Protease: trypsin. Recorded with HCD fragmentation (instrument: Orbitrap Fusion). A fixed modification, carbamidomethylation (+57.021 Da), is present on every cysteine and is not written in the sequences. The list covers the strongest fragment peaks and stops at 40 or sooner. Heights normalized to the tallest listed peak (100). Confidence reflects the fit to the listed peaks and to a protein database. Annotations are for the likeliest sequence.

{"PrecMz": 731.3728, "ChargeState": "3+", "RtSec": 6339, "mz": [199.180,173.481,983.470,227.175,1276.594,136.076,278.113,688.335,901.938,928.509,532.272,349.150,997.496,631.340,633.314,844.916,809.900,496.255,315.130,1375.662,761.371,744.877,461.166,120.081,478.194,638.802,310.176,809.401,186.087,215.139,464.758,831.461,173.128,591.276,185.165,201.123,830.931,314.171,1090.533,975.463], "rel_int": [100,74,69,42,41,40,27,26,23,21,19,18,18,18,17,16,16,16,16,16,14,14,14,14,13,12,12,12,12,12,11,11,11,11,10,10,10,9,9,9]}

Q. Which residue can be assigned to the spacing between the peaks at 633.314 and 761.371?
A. Observed 128.057, residue mass 128.059, matched to glutamine (Q).

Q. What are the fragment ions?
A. 310.176 [y2 +YK]; 496.255 [y3 +W]; 633.314 [y4 +H]; 761.371 [y5 +Q]; 1090.533 [y8 +DTI]; 1276.594 [y10 +GE]; 638.802 [y10++]; 1375.662 [y11 +V]; 688.335 [y11++]; 744.877 [y12++ +I]; 809.401 [y13++ +E]; 844.916 [y14++ +A]; 901.938 [y15++ +N]; 983.470 [y16++ +Y]; 227.175 [b2 +LL]; 199.180 [a2]; 186.087 [internal NA]; 215.139 [internal TI]; 278.113 [internal YN]; 314.171 [internal AEI]; 315.130 [internal NAE]; 349.150 [internal YNA]; 478.194 [internal YNAE]; 136.076 [Imm-Y]; 809.900 [y13++ isotope]

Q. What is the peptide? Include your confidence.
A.
- LLYNAEIVGEDTIQHWYK: 99%

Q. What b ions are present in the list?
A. b2.

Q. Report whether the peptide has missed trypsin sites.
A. Count: 0.